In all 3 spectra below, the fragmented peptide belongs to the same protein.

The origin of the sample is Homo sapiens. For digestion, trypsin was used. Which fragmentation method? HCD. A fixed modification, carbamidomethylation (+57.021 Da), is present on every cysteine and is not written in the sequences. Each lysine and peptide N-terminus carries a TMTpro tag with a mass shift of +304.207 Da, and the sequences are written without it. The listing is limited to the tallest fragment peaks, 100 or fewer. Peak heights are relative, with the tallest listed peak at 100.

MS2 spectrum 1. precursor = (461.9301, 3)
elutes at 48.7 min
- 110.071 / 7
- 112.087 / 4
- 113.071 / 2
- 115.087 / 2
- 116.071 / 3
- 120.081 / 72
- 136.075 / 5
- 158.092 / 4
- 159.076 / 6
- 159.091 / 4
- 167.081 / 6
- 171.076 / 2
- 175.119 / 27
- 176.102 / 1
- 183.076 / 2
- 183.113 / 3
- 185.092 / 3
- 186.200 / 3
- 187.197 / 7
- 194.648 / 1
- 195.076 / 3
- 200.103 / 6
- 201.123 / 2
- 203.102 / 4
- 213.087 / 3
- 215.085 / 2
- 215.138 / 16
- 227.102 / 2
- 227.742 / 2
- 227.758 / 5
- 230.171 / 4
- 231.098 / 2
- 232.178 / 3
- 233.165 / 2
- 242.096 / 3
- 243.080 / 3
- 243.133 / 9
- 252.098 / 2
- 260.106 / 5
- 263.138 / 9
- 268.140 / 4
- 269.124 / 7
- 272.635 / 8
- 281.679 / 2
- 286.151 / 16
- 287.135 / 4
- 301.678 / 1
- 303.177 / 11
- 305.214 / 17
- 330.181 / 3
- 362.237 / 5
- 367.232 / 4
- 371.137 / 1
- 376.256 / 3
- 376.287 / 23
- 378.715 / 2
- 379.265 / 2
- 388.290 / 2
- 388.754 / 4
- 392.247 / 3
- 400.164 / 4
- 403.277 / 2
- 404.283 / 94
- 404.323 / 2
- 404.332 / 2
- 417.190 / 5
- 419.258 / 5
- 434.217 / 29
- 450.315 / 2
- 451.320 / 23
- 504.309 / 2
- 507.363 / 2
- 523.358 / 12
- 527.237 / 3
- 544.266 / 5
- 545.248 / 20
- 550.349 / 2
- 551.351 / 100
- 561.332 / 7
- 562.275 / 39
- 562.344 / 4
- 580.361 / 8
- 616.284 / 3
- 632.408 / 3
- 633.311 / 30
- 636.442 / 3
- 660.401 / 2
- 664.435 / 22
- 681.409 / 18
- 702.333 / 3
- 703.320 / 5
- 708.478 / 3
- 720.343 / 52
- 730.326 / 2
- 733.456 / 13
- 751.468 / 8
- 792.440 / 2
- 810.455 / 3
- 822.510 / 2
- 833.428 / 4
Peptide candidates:
1) VFLSAQMQR (firm)
Peak identities: y1 (175.12), y2 (303.18), y3 (434.22), y4 (562.28), y5 (633.31), y6 (720.34), y7 (833.43), b1 (404.28), b2 (551.35), b3 (664.44), b4 (751.47), b5 (822.51), y1-NH3 (158.09), y2-NH3 (286.15), y3-NH3 (417.19), y4-H2O (544.27), y4-NH3 (545.25), y5-NH3 (616.28), y6-H2O (702.33), y6-NH3 (703.32), b4-H2O (733.46), a1 (376.29), a2 (523.36), a3 (636.44), int. SA (159.08), int. LS-H2O (183.11), int. AQ (200.10), int. LS (201.12), int. QM (260.11), int. SAQ-H2O (269.12), int. SAQ (287.14), Imm-R-NH3 (112.09), Imm-F (120.08), intact tag (305.21)

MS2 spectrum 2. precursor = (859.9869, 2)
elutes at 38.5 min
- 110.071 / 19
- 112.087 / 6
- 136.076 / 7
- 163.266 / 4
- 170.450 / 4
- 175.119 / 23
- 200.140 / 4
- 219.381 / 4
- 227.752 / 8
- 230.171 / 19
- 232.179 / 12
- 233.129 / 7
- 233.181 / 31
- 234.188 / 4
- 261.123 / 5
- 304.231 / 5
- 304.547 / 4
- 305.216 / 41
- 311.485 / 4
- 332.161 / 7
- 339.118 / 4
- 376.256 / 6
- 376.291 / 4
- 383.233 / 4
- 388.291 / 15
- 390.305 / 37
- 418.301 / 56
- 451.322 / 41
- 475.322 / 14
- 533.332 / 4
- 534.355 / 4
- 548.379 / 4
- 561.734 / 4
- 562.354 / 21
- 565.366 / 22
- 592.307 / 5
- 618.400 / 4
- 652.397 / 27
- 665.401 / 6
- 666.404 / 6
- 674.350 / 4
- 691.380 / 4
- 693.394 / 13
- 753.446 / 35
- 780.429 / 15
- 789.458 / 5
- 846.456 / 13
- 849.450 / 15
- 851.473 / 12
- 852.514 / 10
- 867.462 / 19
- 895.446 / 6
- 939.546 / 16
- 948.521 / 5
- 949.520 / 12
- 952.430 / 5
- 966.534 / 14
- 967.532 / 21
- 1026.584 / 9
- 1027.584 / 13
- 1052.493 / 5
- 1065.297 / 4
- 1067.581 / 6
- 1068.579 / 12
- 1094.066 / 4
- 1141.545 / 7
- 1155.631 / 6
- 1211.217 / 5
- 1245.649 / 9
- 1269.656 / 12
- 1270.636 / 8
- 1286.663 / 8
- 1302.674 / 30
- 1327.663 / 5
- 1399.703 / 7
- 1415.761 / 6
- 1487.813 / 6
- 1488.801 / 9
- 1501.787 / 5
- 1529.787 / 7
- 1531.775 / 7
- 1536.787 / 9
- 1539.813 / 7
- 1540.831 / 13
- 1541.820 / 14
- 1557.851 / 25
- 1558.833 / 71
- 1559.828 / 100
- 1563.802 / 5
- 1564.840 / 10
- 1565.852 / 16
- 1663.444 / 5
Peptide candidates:
1) IGSMSSVTSNK (firm)
Peak identities: y1 (451.32), y2 (565.37), y3 (652.40), y4 (753.45), y5 (852.51), y6 (939.55), y7 (1026.58), b1 (418.30), b2 (475.32), b3 (562.35), b4 (693.39), b5 (780.43), b6 (867.46), b7 (966.53), b8 (1067.58), b6-H2O (849.45), b7-H2O (948.52), a1 (390.31), a3 (534.36), a4 (665.40), precursor-NH3++ (851.47), intact tag (305.22)

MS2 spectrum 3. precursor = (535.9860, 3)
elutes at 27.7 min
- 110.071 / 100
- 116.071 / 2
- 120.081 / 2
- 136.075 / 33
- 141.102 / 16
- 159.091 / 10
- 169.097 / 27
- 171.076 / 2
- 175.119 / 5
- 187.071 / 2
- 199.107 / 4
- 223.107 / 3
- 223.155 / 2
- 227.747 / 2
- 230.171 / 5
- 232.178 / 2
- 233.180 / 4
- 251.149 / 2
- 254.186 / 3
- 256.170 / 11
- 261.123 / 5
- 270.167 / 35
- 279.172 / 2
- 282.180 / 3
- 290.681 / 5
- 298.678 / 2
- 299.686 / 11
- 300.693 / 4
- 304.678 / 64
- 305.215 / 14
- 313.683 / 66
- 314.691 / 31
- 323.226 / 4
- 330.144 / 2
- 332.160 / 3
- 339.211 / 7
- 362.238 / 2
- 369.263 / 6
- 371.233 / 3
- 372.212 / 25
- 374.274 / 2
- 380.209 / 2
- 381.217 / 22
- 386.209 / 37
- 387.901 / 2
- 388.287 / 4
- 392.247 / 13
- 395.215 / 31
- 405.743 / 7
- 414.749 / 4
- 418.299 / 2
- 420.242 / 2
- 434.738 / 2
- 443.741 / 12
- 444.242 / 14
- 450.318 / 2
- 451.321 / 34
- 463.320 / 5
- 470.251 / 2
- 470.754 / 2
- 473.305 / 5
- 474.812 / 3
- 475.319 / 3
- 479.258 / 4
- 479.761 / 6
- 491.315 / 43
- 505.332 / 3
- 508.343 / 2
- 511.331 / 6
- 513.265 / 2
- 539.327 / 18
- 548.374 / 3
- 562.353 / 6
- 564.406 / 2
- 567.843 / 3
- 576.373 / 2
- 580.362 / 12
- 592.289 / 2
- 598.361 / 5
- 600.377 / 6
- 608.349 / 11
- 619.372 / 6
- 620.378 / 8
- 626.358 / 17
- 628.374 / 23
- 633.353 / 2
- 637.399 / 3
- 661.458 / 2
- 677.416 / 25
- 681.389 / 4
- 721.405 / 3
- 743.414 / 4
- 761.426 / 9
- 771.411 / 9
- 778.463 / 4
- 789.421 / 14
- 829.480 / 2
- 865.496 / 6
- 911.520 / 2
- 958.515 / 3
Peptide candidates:
1) SVHISTPEK (firm)
Peak identities: y1 (451.32), y2 (580.36), y3 (677.42), y3++ (339.21), y4 (778.46), y5 (865.50), b1 (392.25), b2 (491.32), b3 (628.37), b3++ (314.69), b4++ (371.23), b5++ (414.75), y2-H2O (562.35), b2-H2O (473.31), b5-H2O++ (405.74), b6-H2O (911.52), a2 (463.32), a3 (600.38), Imm-H (110.07), intact tag (305.22)

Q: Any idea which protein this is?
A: Protein ITPRID2 (ITPRID2, P28290).

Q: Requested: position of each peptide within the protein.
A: VFLSAQMQR (218-226), IGSMSSVTSNK (268-278), SVHISTPEK (437-445).

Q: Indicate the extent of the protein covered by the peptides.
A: 2%, that is 29 of 1259 residues.